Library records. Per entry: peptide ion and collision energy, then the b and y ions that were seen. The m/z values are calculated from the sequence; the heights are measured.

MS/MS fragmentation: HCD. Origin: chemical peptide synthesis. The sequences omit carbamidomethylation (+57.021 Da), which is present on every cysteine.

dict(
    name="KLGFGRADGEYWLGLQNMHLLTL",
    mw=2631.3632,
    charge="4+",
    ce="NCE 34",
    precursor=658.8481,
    peak_list=[(1194.590,9,"b11"),(1087.534,2,"b19++"),(1082.603,2,"y9"),(1031.527,7,"b10"),(1019.004,12,"b18++"),(969.519,7,"y8"),(953.484,14,"b17++"),(896.462,6,"b16++"),(845.463,6,"b8"),(841.460,9,"y7"),(834.430,1,"b22+++"),(832.433,9,"b15++"),(801.429,5,"y13++"),(800.748,2,"b21+++"),(775.891,58,"b14++"),(763.053,10,"b20+++"),(747.380,34,"b13++"),(727.417,4,"y6"),(725.358,31,"b19+++"),(710.698,4,"y18+++"),(690.838,89,"b12++"),(679.672,3,"b18+++"),(635.992,4,"b17+++"),(597.799,74,"b11++"),(596.377,6,"y5"),(555.291,1,"b15+++"),(517.597,3,"b14+++"),(516.267,21,"b10++"),(485.263,2,"y8++"),(460.895,10,"b12+++"),(451.746,2,"b9++"),(423.235,10,"b8++"),(299.208,2,"b3"),(252.152,2,"b5++"),(242.186,9,"b2"),(233.150,100,"y2"),(132.102,81,"y1")]
)

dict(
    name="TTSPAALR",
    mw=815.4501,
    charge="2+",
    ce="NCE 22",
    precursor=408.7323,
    peak_list=[(715.410,5,"y7"),(614.362,100,"y6"),(527.330,65,"y5"),(430.277,8,"y4"),(359.240,4,"y3"),(358.208,1,"y7++"),(307.685,31,"y6++"),(290.135,2,"b3"),(288.203,1,"y2"),(264.169,27,"y5++"),(203.103,36,"b2")]
)

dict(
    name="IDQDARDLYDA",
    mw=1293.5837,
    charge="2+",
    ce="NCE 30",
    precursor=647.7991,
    peak_list=[(1205.543,12,"b10"),(1181.507,60,"y10"),(1090.516,56,"b9"),(1066.480,35,"y9"),(938.421,44,"y8"),(927.453,62,"b8"),(823.394,45,"y7"),(814.369,54,"b7"),(699.342,20,"b6"),(472.204,8,"b4"),(407.688,15,"b7++"),(368.145,15,"y3"),(357.177,13,"b3"),(229.118,59,"b2"),(205.082,100,"y2")]
)

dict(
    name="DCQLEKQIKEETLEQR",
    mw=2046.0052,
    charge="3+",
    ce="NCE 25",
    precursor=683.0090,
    peak_list=[(1032.532,28,"y8"),(1015.488,66,"b8"),(936.954,11,"b15++"),(904.437,100,"y7"),(902.404,26,"b7"),(886.481,72,"y14++"),(872.925,45,"b14++"),(822.452,91,"y13++"),(808.403,9,"b13++"),(775.394,60,"y6"),(774.345,11,"b6"),(765.910,51,"y12++"),(751.861,19,"b12++"),(701.388,83,"y11++"),(646.352,49,"y5"),(646.250,23,"b5"),(636.816,60,"b10++"),(573.312,17,"y9++"),(572.295,6,"b9++"),(545.304,30,"y4"),(517.208,19,"b4"),(516.770,57,"y8++"),(508.247,6,"b8++"),(451.705,9,"b7++"),(432.220,28,"y3"),(404.123,38,"b3"),(303.178,87,"y2"),(276.065,55,"b2"),(175.119,13,"y1")]
)

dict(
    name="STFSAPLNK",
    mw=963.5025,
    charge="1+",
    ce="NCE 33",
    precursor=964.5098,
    peak_list=[(776.430,3,"y7"),(629.362,7,"y6"),(591.277,2,"b6"),(542.330,12,"y5"),(494.225,3,"b5"),(471.293,100,"y4"),(423.187,4,"b4"),(374.240,8,"y3"),(336.155,3,"b3"),(261.156,35,"y2"),(189.087,4,"b2"),(147.113,2,"y1")]
)

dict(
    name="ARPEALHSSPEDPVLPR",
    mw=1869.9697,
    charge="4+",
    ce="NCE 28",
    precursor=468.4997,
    peak_list=[(949.485,8,"b9"),(862.453,4,"b8"),(775.421,9,"b7"),(743.868,4,"b14++"),(696.404,3,"y6"),(694.334,13,"b13++"),(645.807,100,"b12++"),(638.362,8,"b6"),(588.294,32,"b11++"),(581.377,35,"y5"),(525.278,4,"b5"),(523.773,2,"b10++"),(484.324,34,"y4"),(475.246,34,"b9++"),(463.225,3,"b13+++"),(454.241,2,"b4"),(431.730,7,"b8++"),(388.214,7,"b7++"),(385.256,70,"y3"),(348.706,2,"y6++"),(291.192,52,"y5++"),(272.172,24,"y2"),(228.146,4,"b2"),(175.119,10,"y1")]
)

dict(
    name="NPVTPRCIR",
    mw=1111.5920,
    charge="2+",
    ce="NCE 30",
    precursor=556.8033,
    peak_list=[(938.488,20,"b8"),(802.435,24,"y6"),(701.388,17,"y5"),(499.782,50,"y8++"),(451.255,10,"y7++"),(448.234,15,"y3"),(412.219,18,"b4"),(401.721,7,"y6++"),(351.197,9,"y5++"),(311.171,42,"b3"),(288.203,6,"y2"),(212.103,27,"b2"),(175.119,100,"y1")]
)

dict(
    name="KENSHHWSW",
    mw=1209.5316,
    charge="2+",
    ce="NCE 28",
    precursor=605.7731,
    peak_list=[(1082.444,29,"y8"),(1006.449,7,"b8"),(953.401,22,"y7"),(919.417,44,"b7"),(839.358,7,"y6"),(752.326,8,"y5"),(733.338,72,"b6"),(615.267,30,"y4"),(596.279,55,"b5"),(541.726,6,"y8++"),(503.728,100,"b8++"),(478.208,20,"y3"),(477.204,10,"y7++"),(460.212,52,"b7++"),(372.188,4,"b3"),(367.172,15,"b6++"),(292.129,57,"y2"),(258.145,3,"b2"),(205.097,25,"y1")]
)

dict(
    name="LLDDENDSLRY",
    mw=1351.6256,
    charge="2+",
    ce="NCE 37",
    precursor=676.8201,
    peak_list=[(1239.549,22,"y10"),(1126.465,100,"y9"),(1011.438,43,"y8"),(896.411,47,"y7"),(767.368,35,"y6"),(653.325,16,"y5"),(538.298,66,"y4"),(457.229,2,"b4"),(451.266,9,"y3"),(342.202,4,"b3"),(338.182,12,"y2"),(227.175,16,"b2"),(182.081,2,"y1")]
)

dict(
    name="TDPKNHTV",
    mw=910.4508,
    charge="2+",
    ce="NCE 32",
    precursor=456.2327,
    peak_list=[(695.383,38,"y6"),(693.331,5,"b6"),(598.331,13,"y5"),(470.236,12,"y4"),(405.709,2,"y7++"),(397.693,4,"b7++"),(356.193,8,"y3"),(348.195,100,"y6++"),(347.169,4,"b6++"),(219.134,13,"y2"),(217.082,30,"b2"),(118.086,2,"y1"),(110.071,1,"immonium H")]
)